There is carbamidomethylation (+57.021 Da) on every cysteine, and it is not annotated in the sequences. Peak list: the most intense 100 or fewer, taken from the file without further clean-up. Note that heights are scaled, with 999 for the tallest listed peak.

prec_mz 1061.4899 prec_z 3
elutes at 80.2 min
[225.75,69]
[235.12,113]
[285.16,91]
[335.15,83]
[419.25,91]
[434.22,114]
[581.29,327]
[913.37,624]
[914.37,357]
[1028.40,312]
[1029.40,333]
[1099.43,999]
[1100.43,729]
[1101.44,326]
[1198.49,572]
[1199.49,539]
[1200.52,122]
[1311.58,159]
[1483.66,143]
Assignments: 335.15 y2 +CR | 434.22 y3 +V | 581.29 y4 +F | 913.37 y7 +GCD | 1099.43 y9 +AD | 1198.49 y10 +V | 1311.58 y11 +L | 235.12 int. PH | 285.16 int. LGN | 914.37 y7 isotope | 1100.43 y9 isotope | 1101.44 y9 2nd isotope | 1199.49 y10 isotope
ID: GMEQFPHLAFWQDLGNLVADGCDFVCR, 90%
Modified residues: only the fixed ones
Calculated monoisotopic mass: 3181.4208 Da
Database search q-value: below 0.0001
Stretches of unproven order: G1-N16, A19-D20, G21-D23, C26-R27

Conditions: Organism: Mus musculus. The proteins had been digested by trypsin. Instrument for these spectra: Q Exactive.